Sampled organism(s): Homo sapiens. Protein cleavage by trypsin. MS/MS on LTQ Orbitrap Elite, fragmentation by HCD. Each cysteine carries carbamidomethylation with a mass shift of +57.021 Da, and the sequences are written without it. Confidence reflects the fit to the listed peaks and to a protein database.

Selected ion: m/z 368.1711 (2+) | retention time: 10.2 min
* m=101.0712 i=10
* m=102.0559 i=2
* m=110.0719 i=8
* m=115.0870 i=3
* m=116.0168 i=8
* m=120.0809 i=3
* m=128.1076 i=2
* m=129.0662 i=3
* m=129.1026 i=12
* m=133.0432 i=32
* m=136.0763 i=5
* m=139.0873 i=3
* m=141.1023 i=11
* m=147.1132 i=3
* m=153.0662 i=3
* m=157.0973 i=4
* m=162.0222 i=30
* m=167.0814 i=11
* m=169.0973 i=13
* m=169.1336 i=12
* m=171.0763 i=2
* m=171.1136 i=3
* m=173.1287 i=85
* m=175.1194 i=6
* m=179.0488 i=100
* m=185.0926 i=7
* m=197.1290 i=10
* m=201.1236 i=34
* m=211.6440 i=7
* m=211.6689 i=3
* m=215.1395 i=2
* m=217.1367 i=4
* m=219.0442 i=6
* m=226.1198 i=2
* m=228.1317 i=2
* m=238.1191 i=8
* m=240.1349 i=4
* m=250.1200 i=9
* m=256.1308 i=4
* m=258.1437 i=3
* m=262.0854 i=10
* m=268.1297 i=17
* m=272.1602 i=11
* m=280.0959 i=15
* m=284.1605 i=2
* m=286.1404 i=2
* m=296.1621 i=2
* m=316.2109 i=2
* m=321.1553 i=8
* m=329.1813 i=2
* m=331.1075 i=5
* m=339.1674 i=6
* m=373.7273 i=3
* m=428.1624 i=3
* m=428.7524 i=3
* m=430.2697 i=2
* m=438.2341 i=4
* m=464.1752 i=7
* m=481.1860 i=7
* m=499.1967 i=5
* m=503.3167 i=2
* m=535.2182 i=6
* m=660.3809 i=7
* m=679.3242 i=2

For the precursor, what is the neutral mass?
Neutral mass: 734.328 Da; formula: (m/z − 1.00728) × 2.

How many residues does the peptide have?
Peptide length = 7 residues.

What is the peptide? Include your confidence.
TVAPSTC
Estimated confidence: fairly high

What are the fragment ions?
y1 179.05, a2 173.13, b2 201.12, C(cam) immonium 133.04, internal PST-H2O 268.13, y2 280.10, internal AP 169.10, internal PS-H2O 167.08, internal AP-CO 141.10, b3 272.16, y2-H2O 262.09, internal APS-H2O 238.12, internal PS 185.09, y5 535.22, b5-H2O 438.23, internal APS 256.13, internal PS-CO 157.10, internal VA 171.11, internal PST 286.14

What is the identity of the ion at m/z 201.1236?
The ion b2 gives the peak at m/z 201.1236; it corresponds to the first 2 residues (TV), charge 1+.

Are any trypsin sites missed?
No site was missed.

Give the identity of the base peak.
The peak at m/z 179.0488 is assigned to y1, which represents the last residue (C), charge 1+.

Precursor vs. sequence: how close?
The error is +1.0 ppm relative to the theoretical m/z of 368.1707.